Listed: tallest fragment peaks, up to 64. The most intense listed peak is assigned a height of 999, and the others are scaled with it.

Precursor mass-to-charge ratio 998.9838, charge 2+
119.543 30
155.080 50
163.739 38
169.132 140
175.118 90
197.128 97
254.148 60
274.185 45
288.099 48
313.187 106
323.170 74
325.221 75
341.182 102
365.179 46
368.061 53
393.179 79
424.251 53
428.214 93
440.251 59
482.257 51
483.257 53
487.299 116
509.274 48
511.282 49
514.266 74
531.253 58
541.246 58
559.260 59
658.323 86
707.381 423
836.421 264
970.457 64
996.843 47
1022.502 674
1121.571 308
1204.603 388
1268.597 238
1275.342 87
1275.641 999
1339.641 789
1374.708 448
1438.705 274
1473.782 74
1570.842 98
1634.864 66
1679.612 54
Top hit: MSSGPVVAM[+15.9949]VWEGYNVVR (very high, 99%)
PTMs: oxidation on M9; Elemental formula: C88H137N23O26S2; Calculated mass: 1995.9547 Da; Mass error: -0.8 ppm; Matched intensity: 85%; Bond coverage: 11 of 17; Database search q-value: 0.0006; Source protein: Nucleoside diphosphate kinase, mitochondrial (NME4, O00746); Location: 101-118; Taxon: Homo sapiens; Observed mass: 1995.953 Da; Stretches of unproven order: M1-G4, P5-V6, G13-Y14, N15-V16
Fragment ions:
1275.641,y11-CH4SO
1339.641,y11
1022.502,y8
1374.708,y12-CH4SO
707.381,y6
1204.603,y10-CH4SO
1121.571,y9
1438.705,y12
836.421,y7
1268.597,y10
169.132,internal-PV-CO
487.299,y4
313.187,internal-NVV
341.182,internal-SGPV
1570.842,y14-CH4SO
197.128,internal-PV
175.118,y1
658.323,b7
514.266,internal-PVVAM[+15.9949]
1473.782,y13-CH4SO
1634.864,y14
254.148,internal-GPV
559.260,b6
541.246,b6-H2O
155.080,internal-GP
288.099,b3-H2O
274.185,y2

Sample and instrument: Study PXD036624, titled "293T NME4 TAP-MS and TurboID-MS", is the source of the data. Sampled organism(s): Homo sapiens. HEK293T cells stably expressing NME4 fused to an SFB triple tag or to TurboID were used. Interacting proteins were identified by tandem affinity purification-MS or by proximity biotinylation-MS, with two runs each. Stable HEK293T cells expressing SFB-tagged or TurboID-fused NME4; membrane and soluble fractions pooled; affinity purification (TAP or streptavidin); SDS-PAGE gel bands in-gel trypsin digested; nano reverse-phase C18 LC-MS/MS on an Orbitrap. Recorded for this sample: strain: HEK293T; material: cells; treatment: bait: NME4. Digestion protease: trypsin. Run on Q Exactive HF, fragmented with HCD.